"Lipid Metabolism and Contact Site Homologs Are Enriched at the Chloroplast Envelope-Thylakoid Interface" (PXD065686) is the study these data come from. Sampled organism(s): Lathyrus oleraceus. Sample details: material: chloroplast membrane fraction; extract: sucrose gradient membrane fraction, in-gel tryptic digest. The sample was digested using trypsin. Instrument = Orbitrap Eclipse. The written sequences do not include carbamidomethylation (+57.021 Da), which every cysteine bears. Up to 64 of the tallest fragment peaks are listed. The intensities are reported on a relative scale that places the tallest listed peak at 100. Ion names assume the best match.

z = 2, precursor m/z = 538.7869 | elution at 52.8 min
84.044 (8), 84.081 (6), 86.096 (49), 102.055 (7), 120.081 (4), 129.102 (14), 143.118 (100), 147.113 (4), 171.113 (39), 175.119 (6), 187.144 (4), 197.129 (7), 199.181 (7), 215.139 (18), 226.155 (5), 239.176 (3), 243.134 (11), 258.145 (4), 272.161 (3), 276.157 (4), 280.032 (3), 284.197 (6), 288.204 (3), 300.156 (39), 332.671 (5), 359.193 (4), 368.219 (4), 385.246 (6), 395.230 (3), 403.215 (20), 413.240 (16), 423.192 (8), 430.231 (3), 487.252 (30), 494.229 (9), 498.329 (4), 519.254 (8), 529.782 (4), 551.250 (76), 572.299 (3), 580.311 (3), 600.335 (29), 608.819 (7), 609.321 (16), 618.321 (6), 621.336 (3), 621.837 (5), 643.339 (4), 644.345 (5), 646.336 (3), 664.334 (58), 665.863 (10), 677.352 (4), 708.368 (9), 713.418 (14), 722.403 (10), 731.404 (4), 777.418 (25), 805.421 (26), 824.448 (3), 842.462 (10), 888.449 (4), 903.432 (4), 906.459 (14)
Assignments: 147.113 is y1 +K, 276.157 is y2 +E, 423.192 is y3 +M(+15.99), 494.229 is y4 +A, 551.250 is y5 +G, 664.334 is y6 +L, 332.671 is y6++, 777.418 is y7 +I, 906.459 is y8 +E, 171.113 is b2 +GL, 300.156 is b3 +E, 413.240 is b4 +I, 129.102 is y1-H2O, 258.145 is y2-H2O, 359.193 is y3-CH4SO, 430.231 is y4-CH4SO, 487.252 is y5-CH4SO, 600.335 is y6-CH4SO, 713.418 is y7-CH4SO, 842.462 is y8-CH4SO, 888.449 is y8-H2O, 395.230 is b4-H2O, 143.118 is a2, 272.161 is a3, 385.246 is a4, 529.782 is precursor-H2O++, 215.139 is int LE-CO, 243.134 is int LE, 84.044 is imm. E-H2O, 84.081 is imm. K-NH3, 86.096 is imm. L/I, 102.055 is imm. E
Call: GLEILGAM(+15.99)EK - 99%
Mods: oxidation on M8 | Formula: C46H81N11O16S | Theoretical neutral mass: 1075.5583 Da | Precursor error: +0.8 ppm | Backbone bonds with an ion: 8 of 9 | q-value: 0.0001 | Organism: Pisum sativum | Precursor neutral mass: 1075.559 Da
Likely co-fragmented peptide: AVLIGQGDKLVGEASR [z=3] - 175.119 is y1, 284.197 is b3, 519.254 is y5, 618.321 is y6, 731.404 is y7